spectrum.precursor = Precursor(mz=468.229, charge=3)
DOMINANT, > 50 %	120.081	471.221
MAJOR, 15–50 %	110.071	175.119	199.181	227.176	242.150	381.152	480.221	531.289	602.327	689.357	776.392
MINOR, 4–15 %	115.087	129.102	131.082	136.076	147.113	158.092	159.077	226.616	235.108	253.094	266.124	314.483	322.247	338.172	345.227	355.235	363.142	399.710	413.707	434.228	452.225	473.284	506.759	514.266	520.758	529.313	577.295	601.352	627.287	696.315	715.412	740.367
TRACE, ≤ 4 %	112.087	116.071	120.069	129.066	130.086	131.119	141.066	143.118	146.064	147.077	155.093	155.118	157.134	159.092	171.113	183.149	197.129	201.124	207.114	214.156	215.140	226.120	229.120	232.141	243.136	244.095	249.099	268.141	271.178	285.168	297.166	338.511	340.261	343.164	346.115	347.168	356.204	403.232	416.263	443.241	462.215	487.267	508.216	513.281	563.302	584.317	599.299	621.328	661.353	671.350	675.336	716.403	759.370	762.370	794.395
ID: HQDVFSSAQRLD
Confidence: almost certain
Mods: none | Backbone bonds with an ion: 8 of 11 | Source protein: Laminin subunit gamma-2 (LAMC2, Q13753) | Protein positions: 236-247 | Species: Homo sapiens | Neutral mass: 1401.665 Da | Residues whose order the peaks leave open: H1-Q2, R10-D12
Labelled peaks: 110.071 (imm. H), 112.087 (imm. R-17), 120.081 (imm. F), 131.082 (internal SA-28), 141.066 (internal SA-18), 159.077 (internal SA), 207.114 (internal FS-28), 229.120 (y2-18), 235.108 (internal FS), 244.095 (internal QD), 249.099 (b2-17), 266.124 (b2), 285.168 (internal QR), 343.164 (internal QDV), 356.204 (internal AQR), 363.142 (b3-18), 381.152 (b3), 403.232 (y3), 452.225 (a4), 462.215 (b4-18), 480.221 (b4), 513.281 (y4-18), 514.266 (y4-17), 531.289 (y4), 584.317 (y5-18), 602.327 (y5), 627.287 (b5), 671.350 (y6-18), 689.357 (y6), 696.315 (b6-18), 759.370 (y7-17), 776.392 (y7)

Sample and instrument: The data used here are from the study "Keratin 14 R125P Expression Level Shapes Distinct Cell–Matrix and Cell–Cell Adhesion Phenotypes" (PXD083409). Material from Homo sapiens was analysed. Cells grown 72 h, crosslinked with DTBP, lysed in RIPA, cell bodies washed off, adhesion complexes scraped, acetone-precipitated, in-gel trypsin digested; nanoLC-MS/MS (UltiMate 3000, Q Exactive HF, 60 min gradient), Mascot/Scaffold spectral counting. Experimental condition: material: integrin adhesion complexes from keratinocytes; time: 72 h culture; extract: DTBP-crosslinked integrin adhesion complex isolation, in-gel trypsin digestion. The proteins were cleaved with trypsin. The spectra were recorded on Q Exactive HF.